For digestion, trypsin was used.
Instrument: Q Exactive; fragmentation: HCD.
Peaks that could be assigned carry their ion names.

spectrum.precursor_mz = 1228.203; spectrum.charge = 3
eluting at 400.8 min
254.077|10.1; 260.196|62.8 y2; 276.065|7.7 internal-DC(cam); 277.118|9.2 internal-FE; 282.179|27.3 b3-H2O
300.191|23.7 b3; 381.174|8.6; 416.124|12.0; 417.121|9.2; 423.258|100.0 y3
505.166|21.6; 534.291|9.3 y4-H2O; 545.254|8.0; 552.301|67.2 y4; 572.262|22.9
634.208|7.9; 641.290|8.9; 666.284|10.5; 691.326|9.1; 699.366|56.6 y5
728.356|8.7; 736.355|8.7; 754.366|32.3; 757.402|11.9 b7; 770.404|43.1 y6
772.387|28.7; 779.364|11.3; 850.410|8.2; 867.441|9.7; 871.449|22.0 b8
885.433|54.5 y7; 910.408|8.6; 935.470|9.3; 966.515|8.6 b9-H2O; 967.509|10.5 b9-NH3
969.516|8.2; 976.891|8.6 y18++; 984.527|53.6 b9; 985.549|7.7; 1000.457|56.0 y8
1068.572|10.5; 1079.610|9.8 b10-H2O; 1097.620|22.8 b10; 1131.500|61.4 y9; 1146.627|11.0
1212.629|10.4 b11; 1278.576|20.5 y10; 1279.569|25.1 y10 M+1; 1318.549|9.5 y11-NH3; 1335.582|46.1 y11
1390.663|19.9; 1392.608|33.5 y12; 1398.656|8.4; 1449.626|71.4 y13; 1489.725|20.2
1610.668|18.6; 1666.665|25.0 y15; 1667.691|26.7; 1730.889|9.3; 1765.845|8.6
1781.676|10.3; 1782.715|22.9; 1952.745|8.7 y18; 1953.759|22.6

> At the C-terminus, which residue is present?
Lysine, K.

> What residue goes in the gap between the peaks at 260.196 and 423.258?
It works out to 163.062, which fits tyrosine (Y) (residue mass 163.063).

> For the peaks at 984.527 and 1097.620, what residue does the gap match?
The spacing comes out at 113.093. That corresponds to leucine or isoleucine (L/I), residue mass 113.084.

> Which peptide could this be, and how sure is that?
  LVSLSEQNLIDC(cam)SAAEGNDGC(cam)GGGFMDDAFEYIK - very high, 99%

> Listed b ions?
b3, b7, b8, b9, b10 and b11.